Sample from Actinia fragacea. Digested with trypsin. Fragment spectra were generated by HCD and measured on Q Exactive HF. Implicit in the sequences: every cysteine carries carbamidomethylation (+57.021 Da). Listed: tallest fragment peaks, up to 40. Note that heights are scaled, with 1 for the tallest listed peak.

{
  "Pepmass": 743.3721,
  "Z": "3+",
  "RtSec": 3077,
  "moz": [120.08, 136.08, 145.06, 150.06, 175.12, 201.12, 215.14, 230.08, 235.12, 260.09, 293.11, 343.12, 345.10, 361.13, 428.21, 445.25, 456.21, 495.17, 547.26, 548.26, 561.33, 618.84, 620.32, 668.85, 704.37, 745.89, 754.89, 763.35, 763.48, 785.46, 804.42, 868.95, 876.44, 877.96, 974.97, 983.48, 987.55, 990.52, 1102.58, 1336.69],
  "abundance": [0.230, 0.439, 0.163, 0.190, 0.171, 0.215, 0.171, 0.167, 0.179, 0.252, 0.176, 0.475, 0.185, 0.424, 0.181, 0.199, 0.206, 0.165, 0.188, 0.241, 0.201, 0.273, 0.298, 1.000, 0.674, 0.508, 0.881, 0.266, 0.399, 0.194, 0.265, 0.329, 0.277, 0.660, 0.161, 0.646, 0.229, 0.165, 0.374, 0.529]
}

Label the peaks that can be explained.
{"y1 +R": 175.12, "y4 +GVN": 445.25, "y8": 785.46, "y10 +TT": 987.55, "y11 +D": 1102.58, "y12²⁺ +H": 620.32, "y13 +P": 1336.69, "y13²⁺": 668.85, "y14²⁺ +A": 704.37, "y15²⁺ +T": 754.89, "y16²⁺ +V": 804.42, "y17²⁺ +F": 877.96, "b2 +SG": 145.06, "b3 +D": 260.09, "b4 +T": 361.13, "y15-H2O²⁺": 745.89, "y17-H2O²⁺": 868.95, "b4-H2O": 343.12, "b5-H2O": 456.21, "VT internal": 201.12, "TI internal": 215.14, "PH internal": 235.12, "Imm-F": 120.08}

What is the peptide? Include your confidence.
SGDTIFVTAPHDTTGGIIGVNR
Assignment confidence: strong

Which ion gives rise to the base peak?
m/z 668.85: y13²⁺, the last 13 residues (PHDTTGGIIGVNR), charge 2+.

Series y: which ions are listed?
y1, y4, y8, y10, y11, y12, y13, y14, y15, y16 and y17.

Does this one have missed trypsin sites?
Zero missed sites.

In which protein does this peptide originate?
Clathrin heavy chain (LOC116303332, A0A6P8IR16, Actinia tenebrosa), residues 299 to 320.